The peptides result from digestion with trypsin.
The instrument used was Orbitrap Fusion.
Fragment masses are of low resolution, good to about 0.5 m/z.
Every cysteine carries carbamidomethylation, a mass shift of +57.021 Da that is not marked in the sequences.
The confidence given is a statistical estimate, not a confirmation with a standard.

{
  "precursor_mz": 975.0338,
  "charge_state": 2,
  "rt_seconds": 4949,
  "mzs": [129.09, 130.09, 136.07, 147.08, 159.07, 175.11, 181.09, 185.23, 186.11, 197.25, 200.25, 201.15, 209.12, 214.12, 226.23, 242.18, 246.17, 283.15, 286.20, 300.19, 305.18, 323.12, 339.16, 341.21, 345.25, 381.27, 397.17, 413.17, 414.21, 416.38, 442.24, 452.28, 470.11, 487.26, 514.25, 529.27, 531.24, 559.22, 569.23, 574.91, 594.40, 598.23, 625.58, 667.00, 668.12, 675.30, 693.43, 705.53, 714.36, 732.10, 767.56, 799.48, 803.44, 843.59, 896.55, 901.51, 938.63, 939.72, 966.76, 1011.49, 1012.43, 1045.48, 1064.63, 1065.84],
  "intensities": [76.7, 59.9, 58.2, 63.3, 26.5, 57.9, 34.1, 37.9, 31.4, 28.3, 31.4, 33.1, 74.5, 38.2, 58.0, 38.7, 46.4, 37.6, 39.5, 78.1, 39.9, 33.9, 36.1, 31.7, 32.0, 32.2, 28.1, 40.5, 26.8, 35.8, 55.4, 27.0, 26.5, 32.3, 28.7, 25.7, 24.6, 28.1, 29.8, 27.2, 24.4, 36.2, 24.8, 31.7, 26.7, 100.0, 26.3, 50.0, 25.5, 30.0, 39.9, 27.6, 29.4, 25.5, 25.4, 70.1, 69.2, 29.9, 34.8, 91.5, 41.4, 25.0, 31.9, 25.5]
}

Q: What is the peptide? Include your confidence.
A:
1) HANFGAGQIDPQLLAAVVK, probability 99%

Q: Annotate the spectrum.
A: y1-18 (129.09), y1 (147.08), a2 (181.09), b2 (209.12), y2 (246.17), b3-18 (305.18), b3 (323.12), y3 (345.25), y4 (416.38), b4-18 (452.28), b4 or y9(2+) (470.11), y5 (487.26), y11-18(2+) (574.91), b6 (598.23), b9 (896.55), y9 (938.63), y9 iso1 (939.72), b10 (1011.49), b10 iso1 (1012.43)